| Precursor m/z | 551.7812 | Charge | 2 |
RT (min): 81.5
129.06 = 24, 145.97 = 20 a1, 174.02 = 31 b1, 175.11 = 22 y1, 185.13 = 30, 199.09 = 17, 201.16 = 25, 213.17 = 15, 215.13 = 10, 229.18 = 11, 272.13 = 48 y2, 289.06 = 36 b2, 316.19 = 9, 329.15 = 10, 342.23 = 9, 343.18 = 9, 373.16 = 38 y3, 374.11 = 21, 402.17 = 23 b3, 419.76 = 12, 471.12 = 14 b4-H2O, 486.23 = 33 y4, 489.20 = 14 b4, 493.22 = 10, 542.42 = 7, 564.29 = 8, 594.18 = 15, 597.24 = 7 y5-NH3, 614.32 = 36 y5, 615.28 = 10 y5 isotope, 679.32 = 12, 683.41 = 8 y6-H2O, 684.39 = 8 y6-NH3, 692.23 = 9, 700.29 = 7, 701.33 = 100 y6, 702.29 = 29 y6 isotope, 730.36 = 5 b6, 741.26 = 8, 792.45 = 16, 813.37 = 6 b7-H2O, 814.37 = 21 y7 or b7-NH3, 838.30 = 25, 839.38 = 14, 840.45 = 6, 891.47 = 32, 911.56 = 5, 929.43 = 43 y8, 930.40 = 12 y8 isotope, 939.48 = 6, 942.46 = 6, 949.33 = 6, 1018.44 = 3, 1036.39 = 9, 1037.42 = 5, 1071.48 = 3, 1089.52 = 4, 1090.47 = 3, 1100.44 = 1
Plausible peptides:
  (ac)-MDLSQLTPR, probability 99%
Modified residues: acetylation on the N-terminus
Chemical formula: C46H79N13O16S
Intensity explained: 57%
Backbone bonds with an ion: 8 of 8
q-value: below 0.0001
Measured neutral mass: 1101.548 Da

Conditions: Cleaved with trypsin. Mass spectrometer: Orbitrap Fusion. Fragmentation method: HCD. Fragment masses are of low resolution, good to about 0.5 m/z.